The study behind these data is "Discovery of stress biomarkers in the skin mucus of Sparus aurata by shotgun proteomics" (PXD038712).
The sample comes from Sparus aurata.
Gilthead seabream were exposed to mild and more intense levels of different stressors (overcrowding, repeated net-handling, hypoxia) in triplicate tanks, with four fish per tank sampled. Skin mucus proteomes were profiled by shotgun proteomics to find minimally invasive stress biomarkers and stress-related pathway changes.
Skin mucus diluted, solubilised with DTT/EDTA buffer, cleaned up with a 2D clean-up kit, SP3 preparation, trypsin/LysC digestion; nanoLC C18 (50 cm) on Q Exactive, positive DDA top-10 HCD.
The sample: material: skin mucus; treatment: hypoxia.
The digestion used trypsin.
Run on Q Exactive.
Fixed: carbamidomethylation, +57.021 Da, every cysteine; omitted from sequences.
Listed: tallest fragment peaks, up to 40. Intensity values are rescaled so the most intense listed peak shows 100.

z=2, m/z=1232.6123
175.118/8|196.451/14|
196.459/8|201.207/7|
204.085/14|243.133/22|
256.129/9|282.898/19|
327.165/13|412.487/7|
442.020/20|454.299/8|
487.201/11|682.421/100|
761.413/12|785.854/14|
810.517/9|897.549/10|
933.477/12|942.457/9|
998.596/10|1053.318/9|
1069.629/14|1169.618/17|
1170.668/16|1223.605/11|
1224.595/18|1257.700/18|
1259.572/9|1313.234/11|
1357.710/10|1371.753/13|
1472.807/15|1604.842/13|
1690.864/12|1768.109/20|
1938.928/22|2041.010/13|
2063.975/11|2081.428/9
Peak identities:
ion	m/z
y1+ +R	175.118
y6+	682.421
y7+ +K	810.517
y8+ +S	897.549
y9+ +T	998.596
y10+ +A	1069.629
y11+ +T	1170.668
y12+ +S	1257.700
y13+ +N	1371.753
y14+ +T	1472.807
y16+ +SM	1690.864
b2+ +LE	243.133
b4+ +ED	487.201
parent-H2O++	1223.605
Possible identities:
1. LEEDISSSMTNSTATSKPPVTLR	0.99
Modifications: none | Elemental formula: C102H174N28O40S | Monoisotopic mass: 2463.2163 Da | Precursor mass error: -2.5 ppm | Matched intensity: 45% | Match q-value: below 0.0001 | Species: Sparus aurata | Measured neutral mass: 2463.210 Da | Order not fixed by the main ion series: L1-E2, E3-D4, I5-S7, S8-M9, P18-L22